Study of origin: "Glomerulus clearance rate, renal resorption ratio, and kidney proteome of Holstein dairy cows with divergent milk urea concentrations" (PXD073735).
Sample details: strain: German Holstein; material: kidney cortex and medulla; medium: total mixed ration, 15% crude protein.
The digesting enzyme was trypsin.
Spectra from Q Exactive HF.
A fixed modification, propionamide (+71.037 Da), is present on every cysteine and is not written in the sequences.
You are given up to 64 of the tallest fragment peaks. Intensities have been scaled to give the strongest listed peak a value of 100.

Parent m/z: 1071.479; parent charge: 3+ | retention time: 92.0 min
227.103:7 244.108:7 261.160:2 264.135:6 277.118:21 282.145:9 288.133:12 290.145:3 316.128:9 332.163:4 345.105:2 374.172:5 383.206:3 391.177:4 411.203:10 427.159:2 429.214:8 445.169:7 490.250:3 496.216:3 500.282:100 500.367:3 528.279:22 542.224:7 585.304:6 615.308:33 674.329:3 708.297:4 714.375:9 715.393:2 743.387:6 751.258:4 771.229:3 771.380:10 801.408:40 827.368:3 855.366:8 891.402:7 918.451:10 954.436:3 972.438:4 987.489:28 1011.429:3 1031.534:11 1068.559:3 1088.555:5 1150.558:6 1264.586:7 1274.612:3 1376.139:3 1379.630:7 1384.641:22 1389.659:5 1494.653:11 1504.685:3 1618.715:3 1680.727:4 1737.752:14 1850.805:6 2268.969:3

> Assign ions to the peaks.
y2+ +DR: 290.15
y4+ +PL: 500.28
y5+ +D: 615.31
y6+ +V: 714.38
y7+ +S: 801.41
y8+ +W: 987.49
y9+ +Y: 1150.56
y10+ +N: 1264.59
y11+ +D: 1379.63
y12+ +D: 1494.65
y13+ +W: 1680.73
y14+ +G: 1737.75
y15+ +L: 1850.81
y23++: 1384.64
b3+ +(pyro)-QGF: 316.13
b4+ +E: 445.17
b5+ +P: 542.22
b9+: 972.44
y23-NH3++: 1376.14
b4-H2O+: 427.16
b7-H2O+: 708.30
b8-H2O+: 855.37
b9-H2O+: 954.44
a3+: 288.13
internal EP: 227.10
internal GW: 244.11
internal FL: 261.16
internal PPS-H2O: 264.14
internal FE: 277.12
internal PPS: 282.15
internal DDN: 345.11
internal FEP: 374.17
internal GWF: 391.18
internal PPSF: 429.21
internal PPSFV: 528.28
internal PPSFVG: 585.30
internal PSFVGW: 674.33

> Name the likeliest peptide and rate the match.
(pyro)-QGFEPPSFVGWFLGWDDNYWSVDPLDR
Confidence: 90%

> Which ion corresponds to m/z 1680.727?
m/z 1680.727 is identified as y13+, representing the last 13 residues (WDDNYWSVDPLDR), charge 1+.

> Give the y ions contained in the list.
y2, y4, y5, y6, y7, y8, y9, y10, y11, y12, y13, y14, y15 and y23.